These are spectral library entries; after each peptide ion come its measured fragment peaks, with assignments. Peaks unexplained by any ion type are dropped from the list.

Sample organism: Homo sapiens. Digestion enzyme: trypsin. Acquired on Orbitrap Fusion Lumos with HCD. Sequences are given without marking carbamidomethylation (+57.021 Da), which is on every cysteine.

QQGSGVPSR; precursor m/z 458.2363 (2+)
175.119:8 y1
239.113:14 b2-H2O
240.097:10 b2-NH3
342.177:11 y3-NH3
359.203:52 y3
449.230:100 precursor-H2O^2+
515.293:17 y5
602.323:9 y6
642.314:9 y7-NH3
659.345:40 y7
Reliability: secure